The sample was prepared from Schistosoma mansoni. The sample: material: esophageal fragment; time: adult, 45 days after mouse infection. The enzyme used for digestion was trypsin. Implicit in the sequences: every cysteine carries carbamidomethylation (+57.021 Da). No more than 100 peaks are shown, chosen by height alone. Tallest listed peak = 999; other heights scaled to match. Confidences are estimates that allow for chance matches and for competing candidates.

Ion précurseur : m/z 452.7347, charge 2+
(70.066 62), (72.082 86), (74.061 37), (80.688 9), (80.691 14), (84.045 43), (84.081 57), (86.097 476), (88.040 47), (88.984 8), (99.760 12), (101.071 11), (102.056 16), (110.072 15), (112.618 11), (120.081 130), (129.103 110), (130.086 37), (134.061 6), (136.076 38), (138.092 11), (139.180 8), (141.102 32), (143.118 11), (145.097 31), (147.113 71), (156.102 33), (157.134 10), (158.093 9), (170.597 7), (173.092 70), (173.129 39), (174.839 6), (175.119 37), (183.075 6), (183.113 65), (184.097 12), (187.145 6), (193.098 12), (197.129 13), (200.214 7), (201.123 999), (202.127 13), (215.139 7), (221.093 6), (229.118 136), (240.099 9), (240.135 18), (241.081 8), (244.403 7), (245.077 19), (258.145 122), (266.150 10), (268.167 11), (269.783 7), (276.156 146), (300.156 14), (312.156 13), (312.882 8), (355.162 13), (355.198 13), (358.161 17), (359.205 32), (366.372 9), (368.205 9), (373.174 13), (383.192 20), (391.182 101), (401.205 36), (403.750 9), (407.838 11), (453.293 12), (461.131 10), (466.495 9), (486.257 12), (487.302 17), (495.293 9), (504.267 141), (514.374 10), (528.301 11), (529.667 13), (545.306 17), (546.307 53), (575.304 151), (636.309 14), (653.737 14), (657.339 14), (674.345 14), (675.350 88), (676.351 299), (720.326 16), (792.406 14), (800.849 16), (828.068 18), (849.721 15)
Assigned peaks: 147.113 is y1; 276.156 is y2; 391.182 is y3; 504.267 is y4; 575.304 is y5; 676.351 is y6; 229.118 is b2; 401.205 is b4; 129.103 is y1-H2O; 130.086 is y1-NH3; 258.145 is y2-H2O; 373.174 is y3-H2O; 486.257 is y4-H2O; 312.156 is b3-H2O; 383.192 is b4-H2O; 88.040 is a1; 201.123 is a2; 145.097 is int. TA-CO; 173.092 is int. TA; 187.145 is int. LT-CO; 197.129 is int. LT-H2O; 215.139 is int. LT; 245.077 is int. DE; 300.156 is int. ALD; 358.161 is int. LDE; 74.061 is Imm-T; 84.045 is Imm-E-H2O; 84.081 is Imm-K-NH3; 86.097 is Imm-L/I; 102.056 is Imm-E; 202.127 is a2 M+1
Top candidate: DLTALDEK - 99%
Theoretical neutral mass: 903.4549 Da
Source protein: Spectrin alpha chain (A0A5K4F8H0)
Taxon: Schistosoma mansoni